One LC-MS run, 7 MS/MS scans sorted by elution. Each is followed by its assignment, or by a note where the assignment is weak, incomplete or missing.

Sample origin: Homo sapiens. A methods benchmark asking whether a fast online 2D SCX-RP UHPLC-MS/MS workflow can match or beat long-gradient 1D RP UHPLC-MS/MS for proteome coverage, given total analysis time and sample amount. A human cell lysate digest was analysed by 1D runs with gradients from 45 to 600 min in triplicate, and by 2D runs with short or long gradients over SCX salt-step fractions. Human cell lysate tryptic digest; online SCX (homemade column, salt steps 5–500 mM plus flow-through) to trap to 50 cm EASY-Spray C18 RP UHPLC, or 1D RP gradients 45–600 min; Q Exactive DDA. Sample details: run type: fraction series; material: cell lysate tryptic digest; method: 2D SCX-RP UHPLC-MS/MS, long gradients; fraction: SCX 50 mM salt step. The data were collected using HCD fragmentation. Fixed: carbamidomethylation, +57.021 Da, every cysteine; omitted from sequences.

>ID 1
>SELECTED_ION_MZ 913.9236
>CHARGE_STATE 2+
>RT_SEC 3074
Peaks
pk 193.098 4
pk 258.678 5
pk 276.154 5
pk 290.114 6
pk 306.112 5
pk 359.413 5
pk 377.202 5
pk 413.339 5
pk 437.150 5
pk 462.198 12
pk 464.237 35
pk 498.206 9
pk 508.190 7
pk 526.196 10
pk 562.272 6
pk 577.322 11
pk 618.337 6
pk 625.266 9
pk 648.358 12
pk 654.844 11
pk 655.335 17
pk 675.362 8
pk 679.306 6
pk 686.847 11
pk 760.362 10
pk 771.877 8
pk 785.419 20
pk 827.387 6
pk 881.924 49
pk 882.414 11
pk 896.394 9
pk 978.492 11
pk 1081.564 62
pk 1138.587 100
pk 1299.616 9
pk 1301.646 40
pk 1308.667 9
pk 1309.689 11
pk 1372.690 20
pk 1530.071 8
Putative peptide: GYSM[Oxidation]AYGPAQHAISTEK - 99%
Formula: C79H119N21O27S
Precursor error: +1.2 ppm
Share of listed intensity explained: 77%
From protein: 14 kDa phosphohistidine phosphatase (PHPT1, Q9NRX4)
Explained peaks: y11 (1138.587), y10 (1081.564), precursor-CH4SO++ (881.924), y12 (1301.646), y4 (464.237), y7 (785.419), y13 (1372.690), b5-CH4SO (462.198), y6 (648.358), y13++ (686.847), y5 (577.322), y14++ (760.362), b5 (526.196), a5 (498.206), b6-CH4SO (625.266), b13-CH4SO (1299.616), b5-H2O (508.190), PAQHAI internal (618.337), b3-H2O (290.114), b4-H2O (437.150), y3 (377.202), y2 (276.154), SM[Oxidation]A internal (306.112), a2 (193.098)

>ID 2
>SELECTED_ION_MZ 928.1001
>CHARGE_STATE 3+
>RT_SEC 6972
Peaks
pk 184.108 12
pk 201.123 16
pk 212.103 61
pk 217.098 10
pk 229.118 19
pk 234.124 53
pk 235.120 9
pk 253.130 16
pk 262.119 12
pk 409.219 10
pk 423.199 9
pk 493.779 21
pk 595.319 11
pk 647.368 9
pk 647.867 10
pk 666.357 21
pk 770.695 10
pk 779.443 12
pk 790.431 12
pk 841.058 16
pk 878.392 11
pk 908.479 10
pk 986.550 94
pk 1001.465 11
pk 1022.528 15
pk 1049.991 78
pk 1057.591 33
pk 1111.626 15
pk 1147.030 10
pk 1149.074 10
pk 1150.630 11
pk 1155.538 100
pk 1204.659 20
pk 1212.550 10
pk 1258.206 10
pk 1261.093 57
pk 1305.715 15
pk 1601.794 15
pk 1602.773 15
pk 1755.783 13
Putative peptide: NFPNPNPFVEDDMDKNEIASVAYR - 99%
Formula: C122H180N32O41S
Precursor error: +2.9 ppm
Share of listed intensity explained: 64%
From protein: Eukaryotic translation initiation factor 3 subunit D (EIF3D, O15371)
Explained peaks: y20++ (1155.538), y18++ (1049.991), PN internal (212.103), y22++ (1261.093), a2 (234.124), y6 (666.357), VE internal (229.118), y22+++ (841.058), VE-CO internal (201.123), y9 (1022.528), y15 (1755.783), y7 (779.443), PN-CO internal (184.108), b2 (262.119), y10 (1150.630), y5 (595.319), y15++ (878.392), y17++ (1001.465), y3 (409.219), y20-NH3++ (1147.030), y21++ (1212.550), y8 (908.479), PNPN internal (423.199)

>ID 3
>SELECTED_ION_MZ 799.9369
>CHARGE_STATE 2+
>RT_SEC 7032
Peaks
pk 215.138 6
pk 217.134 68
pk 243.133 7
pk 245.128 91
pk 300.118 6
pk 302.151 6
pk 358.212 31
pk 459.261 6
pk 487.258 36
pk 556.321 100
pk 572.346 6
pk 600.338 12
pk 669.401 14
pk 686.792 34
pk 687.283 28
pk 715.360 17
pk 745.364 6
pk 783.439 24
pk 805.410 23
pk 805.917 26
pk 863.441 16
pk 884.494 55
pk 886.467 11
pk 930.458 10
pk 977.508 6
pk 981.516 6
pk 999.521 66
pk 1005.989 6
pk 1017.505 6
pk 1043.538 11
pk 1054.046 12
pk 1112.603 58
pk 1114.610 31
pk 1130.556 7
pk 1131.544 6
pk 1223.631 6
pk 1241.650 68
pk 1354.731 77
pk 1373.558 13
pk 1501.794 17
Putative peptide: PFLELDTNLPANRV - 99%
Formula: C72H115N19O22
Precursor error: +8.0 ppm
Share of listed intensity explained: 76%
Explained peaks: y5 (556.321), b2 (245.128), y12 (1354.731), y11 (1241.650), a2 (217.134), y9 (999.521), y10 (1112.603), y8 (884.494), b4 (487.258), b3 (358.212), y7 (783.439), b6 (715.360), y13 (1501.794), y6 (669.401), b5 (600.338), b9 (1043.538), b8 (930.458), LE internal (243.133), y11-H2O (1223.631), y4 (459.261), LE-CO internal (215.138), y9-H2O (981.516), a5 (572.346)

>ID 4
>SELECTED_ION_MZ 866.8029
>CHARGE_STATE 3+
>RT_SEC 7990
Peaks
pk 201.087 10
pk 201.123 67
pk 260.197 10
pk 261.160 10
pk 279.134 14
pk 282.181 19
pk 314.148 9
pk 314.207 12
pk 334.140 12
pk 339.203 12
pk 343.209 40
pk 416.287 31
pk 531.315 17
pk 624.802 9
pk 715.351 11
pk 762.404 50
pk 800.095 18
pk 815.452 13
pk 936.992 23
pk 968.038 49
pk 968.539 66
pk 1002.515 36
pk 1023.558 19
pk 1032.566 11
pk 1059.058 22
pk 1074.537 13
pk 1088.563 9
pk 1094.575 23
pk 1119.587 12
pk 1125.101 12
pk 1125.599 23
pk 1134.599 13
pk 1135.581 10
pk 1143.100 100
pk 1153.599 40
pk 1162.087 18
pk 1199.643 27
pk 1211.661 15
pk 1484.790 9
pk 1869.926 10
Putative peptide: TVLPALMNEYRVPELNVQN[Deamidated]GVLK - 99%
Formula: C116H192N30O35S
Precursor error: -0.7 ppm
Share of listed intensity explained: 60%
From protein: Splicing factor 3B subunit 1 (SF3B1, O75533)
Explained peaks: y20++ (1143.100), b2 (201.123), y9-NH3 (968.539), y20+++ (762.404), y17++ (1002.515), y4 (416.287), y21++ (1199.643), y19++ (1094.575), y16++ (936.992), y18++ (1059.058), LPA internal (282.181), y21+++ (800.095), y5 (531.315), y11 (1211.661), y14++ (815.452), b3 (314.207), y2 (260.197), b13 (1484.790)

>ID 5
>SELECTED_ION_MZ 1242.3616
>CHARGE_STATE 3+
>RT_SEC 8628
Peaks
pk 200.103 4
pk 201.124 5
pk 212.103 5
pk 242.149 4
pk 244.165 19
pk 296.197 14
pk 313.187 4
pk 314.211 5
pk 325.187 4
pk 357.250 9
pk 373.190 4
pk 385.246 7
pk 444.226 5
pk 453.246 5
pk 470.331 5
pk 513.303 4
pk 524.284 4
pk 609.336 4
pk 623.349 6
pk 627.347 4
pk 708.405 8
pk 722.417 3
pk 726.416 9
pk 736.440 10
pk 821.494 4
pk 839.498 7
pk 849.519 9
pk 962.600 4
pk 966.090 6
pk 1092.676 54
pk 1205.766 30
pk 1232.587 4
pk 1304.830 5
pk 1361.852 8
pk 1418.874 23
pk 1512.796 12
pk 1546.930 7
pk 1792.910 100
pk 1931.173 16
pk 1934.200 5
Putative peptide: [Carbamyl]-QLAVRNDEELNKLLGGVTIAQGGVLPNIQAVLLPK selected as M+1 - 40%; alternatively [Carbamyl]-QLAVRN[Deamidated]DEELNKLLGGVTIAQGGVLPNIQAVLLPK - 25%; alternatively [Carbamyl]-QLAVRNDEELN[Deamidated]KLLGGVTIAQGGVLPNIQAVLLPK - 20%; alternatively anything else - 15%
From protein: Histone H2A type 2-B (H2AC21, Q8IUE6)
Explained peaks under the best match: y10 (1092.676), y11 (1205.766), y14 (1418.874), y2 (244.165), y19 (1931.173), y3 (357.250), y13 (1361.852), y15 (1546.930), VTIA internal (385.246), PNIQAV internal (623.349), y19++ (966.090), y12 (1304.830), PN internal (212.103), VT internal (201.124), PNIQ internal (453.246), y4 (470.331), IAQ internal (313.187), AQ internal (200.103), LPN internal (325.187), PNIQA internal (524.284), IQ internal (242.149)

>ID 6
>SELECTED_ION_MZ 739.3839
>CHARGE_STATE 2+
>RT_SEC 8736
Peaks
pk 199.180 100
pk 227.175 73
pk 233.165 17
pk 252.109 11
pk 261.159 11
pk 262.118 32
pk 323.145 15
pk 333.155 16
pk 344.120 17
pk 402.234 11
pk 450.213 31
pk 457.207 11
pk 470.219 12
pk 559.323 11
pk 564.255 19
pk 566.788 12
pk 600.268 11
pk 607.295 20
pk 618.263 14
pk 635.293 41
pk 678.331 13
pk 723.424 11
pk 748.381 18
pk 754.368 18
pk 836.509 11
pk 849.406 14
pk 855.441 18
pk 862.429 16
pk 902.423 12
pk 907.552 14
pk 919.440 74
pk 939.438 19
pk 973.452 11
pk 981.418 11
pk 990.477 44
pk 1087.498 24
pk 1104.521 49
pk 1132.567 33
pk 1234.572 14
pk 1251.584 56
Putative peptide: LLFNAGNIANHFF - 99%
Formula: C71H100N18O17
Precursor error: +1.3 ppm
Share of listed intensity explained: 71%
From protein: UDP-N-acetylhexosamine pyrophosphorylase (UAP1, Q16222)
Explained peaks: a2 (199.180), y8 (919.440), b2 (227.175), y11 (1251.584), y10 (1104.521), y9 (990.477), y5 (635.293), FN internal (262.118), y3 (450.213), y10-NH3 (1087.498), y4 (564.255), y6 (748.381), LF-CO internal (233.165), FNA internal (333.155), ANH internal (323.145), y11-NH3 (1234.572), y5-NH3 (618.263), LF internal (261.159), NH internal (252.109), b5 (559.323), y9-NH3 (973.452)

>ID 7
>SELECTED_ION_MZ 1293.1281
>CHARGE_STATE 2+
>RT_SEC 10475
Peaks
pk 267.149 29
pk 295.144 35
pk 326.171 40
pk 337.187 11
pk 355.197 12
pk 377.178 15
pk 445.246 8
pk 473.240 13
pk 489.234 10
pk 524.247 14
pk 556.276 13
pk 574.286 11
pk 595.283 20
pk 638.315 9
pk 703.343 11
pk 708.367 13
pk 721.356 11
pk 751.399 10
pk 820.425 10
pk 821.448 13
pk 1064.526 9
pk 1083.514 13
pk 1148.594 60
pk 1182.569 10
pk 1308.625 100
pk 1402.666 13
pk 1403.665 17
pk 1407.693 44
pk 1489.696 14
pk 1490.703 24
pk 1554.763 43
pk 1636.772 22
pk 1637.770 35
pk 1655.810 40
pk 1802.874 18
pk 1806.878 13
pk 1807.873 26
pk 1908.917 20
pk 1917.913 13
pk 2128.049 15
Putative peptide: FFYPLDFTFVCPTEIIAFSN[Deamidated]R - 99%
Formula: C125H173N25O33S
Precursor error: +2.6 ppm
Share of listed intensity explained: 66%
From protein: Peroxiredoxin-2 (PRDX2, P32119)
Explained peaks: y11 (1308.625), y10 (1148.594), y12 (1407.693), y13 (1554.763), PLD internal (326.171), y14 (1655.810), b2 (295.144), a2 (267.149), y5 (595.283), y15 (1802.874), y18 (2128.049), y3 (377.178), y4 (524.247), PLDF internal (473.240), y6 (708.367), y7 (821.448), y16 (1917.913), PLDFTF internal (721.356), PLDFT internal (574.286), YPLD internal (489.234), y18++ (1064.526)